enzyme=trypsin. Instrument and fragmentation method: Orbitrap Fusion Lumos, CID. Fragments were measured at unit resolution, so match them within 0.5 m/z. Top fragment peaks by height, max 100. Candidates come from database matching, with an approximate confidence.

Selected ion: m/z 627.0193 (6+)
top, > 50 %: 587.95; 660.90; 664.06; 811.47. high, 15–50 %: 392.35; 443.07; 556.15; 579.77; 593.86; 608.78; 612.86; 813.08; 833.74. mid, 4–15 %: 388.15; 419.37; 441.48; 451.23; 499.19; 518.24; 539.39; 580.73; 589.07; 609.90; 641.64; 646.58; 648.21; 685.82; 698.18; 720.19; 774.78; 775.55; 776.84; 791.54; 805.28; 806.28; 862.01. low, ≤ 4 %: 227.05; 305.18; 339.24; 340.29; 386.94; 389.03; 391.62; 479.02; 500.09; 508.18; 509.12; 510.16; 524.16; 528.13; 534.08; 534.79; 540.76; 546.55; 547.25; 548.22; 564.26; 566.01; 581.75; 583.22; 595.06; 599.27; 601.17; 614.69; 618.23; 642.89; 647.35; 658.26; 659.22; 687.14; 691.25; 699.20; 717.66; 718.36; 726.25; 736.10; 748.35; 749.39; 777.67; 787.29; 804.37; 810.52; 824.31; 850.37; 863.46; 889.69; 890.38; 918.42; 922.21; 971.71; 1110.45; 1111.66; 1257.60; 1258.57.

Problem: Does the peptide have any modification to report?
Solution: Reportable modification: yes; a TMTpro tag on the N-terminus, carbamidomethylation on C4, carbamidomethylation on C7, a TMTpro tag on K24 and a TMTpro tag on K26.

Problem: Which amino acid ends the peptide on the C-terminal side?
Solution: Residue: lysine (K).

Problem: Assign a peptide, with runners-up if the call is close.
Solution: [TMTpro]-THTC[Carbamidomethyl]PPC[Carbamidomethyl]PAPELLGGPSVFLFPPK[TMTpro]PK[TMTpro]
Reliability: 99%
Lower-ranked matches: none found

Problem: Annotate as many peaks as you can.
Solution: 539.39 = y4^2 | 548.22 = y2 | 579.77 = b7^2 | 587.95 = y5^2 | 660.90 = y13^3 | 664.06 = b9^2 | 698.18 = y14^3 | 776.84 = b11^2 | 791.54 = y8^2 | 811.47 = y17^3 | 833.74 = b12^2

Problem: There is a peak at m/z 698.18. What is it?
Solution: m/z 698.18, ion y14^3, the last 14 residues (LGGPSVFLFPPKPK), charge 3+.

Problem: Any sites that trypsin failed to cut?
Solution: None were missed.

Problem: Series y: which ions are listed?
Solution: y2, y4, y5, y8, y13, y14 and y17.

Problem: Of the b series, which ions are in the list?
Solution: b7, b9, b11 and b12.